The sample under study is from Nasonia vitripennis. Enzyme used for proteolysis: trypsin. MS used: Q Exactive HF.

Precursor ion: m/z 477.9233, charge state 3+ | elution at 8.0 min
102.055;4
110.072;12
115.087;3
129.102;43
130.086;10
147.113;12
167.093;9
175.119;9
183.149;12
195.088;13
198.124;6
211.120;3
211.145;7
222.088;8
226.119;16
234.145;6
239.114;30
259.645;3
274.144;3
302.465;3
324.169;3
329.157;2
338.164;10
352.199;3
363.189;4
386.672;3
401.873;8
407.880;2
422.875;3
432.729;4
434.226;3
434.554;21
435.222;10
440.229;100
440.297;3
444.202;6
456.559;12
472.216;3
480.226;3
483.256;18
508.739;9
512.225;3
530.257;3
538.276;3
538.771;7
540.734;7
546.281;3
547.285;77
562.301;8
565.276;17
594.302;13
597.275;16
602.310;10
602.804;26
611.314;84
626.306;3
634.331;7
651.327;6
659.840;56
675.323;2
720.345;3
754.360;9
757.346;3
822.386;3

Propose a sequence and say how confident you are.
  LPQQTNRPHQGR: almost certain

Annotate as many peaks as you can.
110.072 is immonium H; 175.119 is y1+; 183.149 is a2+; 198.124 is internal PQ-CO; 211.145 is b2+; 226.119 is internal PQ; 407.880 is y10+++; 432.729 is y7++; 440.229 is y11+++; 472.216 is internal QQTN; 483.256 is y8++; 538.276 is y9-H2O++; 538.771 is y9-NH3++; 547.285 is y9++; 602.310 is y10-H2O++; 602.804 is y10-NH3++; 611.314 is y10++; 651.327 is y11-NH3++; 659.840 is y11++
Likely co-fragmented peptide: THLGHEMM(+15.99)GM(+15.99)KK (3+, m/z 477.89): 147.113 is y1+; 239.114 is b2+; 352.199 is b3+; 546.281 is b5+; 675.323 is b6+; 757.346 is y6+